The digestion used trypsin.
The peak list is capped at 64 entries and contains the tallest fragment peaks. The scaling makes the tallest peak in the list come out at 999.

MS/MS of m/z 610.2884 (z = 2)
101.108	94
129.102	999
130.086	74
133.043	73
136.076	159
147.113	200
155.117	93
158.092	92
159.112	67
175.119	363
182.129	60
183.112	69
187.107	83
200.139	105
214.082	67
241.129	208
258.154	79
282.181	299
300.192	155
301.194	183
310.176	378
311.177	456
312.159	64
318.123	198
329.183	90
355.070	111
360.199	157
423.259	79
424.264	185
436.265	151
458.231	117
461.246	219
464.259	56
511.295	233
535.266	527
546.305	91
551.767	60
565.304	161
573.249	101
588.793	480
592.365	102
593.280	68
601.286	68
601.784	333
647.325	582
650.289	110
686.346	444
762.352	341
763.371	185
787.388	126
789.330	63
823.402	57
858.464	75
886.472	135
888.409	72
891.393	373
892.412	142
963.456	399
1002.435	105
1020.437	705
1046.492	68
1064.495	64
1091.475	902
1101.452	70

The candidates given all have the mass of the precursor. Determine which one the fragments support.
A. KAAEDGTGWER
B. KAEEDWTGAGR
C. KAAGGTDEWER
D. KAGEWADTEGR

Option B.

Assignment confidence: secure, 99%
Fragment matches: a1 (101.108), y1-NH3 (158.092), y1 (175.119), b2-H2O (182.129), b2-NH3 (183.112), b2 (200.139), b3-NH3 (312.159), b3 (329.183), y4 (360.199), y5 (461.246), b5 (573.249), precursor-H2O 2+ (601.286), y6 (647.325), y7 (762.352), y8 (891.393), y9-H2O (1002.435), y9 (1020.437), y10 (1091.475)
Likely interfering peptide: TRAELDTVC[+57.0215]R/2 at m/z 610.81, with b2 (258.154), y4 (535.266), y5 (650.289), b6 (686.346), y6 (763.371), y7 (892.412), y8 (963.456), b9 (1046.492)